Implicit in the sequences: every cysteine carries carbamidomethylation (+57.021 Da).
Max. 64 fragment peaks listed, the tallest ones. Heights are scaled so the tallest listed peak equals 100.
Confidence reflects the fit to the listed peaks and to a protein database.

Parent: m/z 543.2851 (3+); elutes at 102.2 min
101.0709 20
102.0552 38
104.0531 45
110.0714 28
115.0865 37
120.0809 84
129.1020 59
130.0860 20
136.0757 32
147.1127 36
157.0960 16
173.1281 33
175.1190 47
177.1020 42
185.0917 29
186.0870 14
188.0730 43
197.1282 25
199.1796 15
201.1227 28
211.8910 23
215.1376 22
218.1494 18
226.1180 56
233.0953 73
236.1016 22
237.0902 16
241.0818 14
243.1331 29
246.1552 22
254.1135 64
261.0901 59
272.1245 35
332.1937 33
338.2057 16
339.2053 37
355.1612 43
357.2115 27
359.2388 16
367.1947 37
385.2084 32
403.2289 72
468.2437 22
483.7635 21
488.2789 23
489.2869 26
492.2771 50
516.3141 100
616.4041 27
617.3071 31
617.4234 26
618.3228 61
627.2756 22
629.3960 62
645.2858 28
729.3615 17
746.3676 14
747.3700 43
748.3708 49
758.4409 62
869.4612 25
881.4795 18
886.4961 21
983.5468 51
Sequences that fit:
1) MEPSSLPQEIIANAK (99%)
PTMs: none
Chemical formula: C70H118N18O24S
Calculated monoisotopic mass: 1626.8287 Da
Share of listed intensity explained: 52%
Bond coverage: 10 of 14
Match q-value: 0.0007
Fragment ions: 147.1127 is y1, 218.1494 is y2, 332.1937 is y3, 403.2289 is y4, 516.3141 is y5, 629.3960 is y6, 758.4409 is y7, 886.4961 is y8, 983.5468 is y9, 492.2771 is y9^2+, 261.0901 is b2, 645.2858 is b6, 129.1020 is y1-H2O, 130.0860 is y1-NH3, 201.1227 is y2-NH3, 869.4612 is y8-NH3, 483.7635 is y9-NH3^2+, 627.2756 is b6-H2O, 233.0953 is a2, 254.1135 is internal PSS-H2O, 272.1245 is internal PSS, 339.2053 is internal LPQ, 355.1612 is internal PQE, 385.2084 is internal PSSL, 468.2437 is internal LPQE, 101.0709 is immonium Q, 102.0552 is immonium E, 104.0531 is immonium M

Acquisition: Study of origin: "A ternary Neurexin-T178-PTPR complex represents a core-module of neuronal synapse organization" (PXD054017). Species in the dataset: Mus musculus and Rattus norvegicus. Sample details: material: brain membrane fraction; treatment: none (input membranes); method: Q Exactive HF-X, HCD top25. Digest: trypsin. Fragmentation technique: HCD.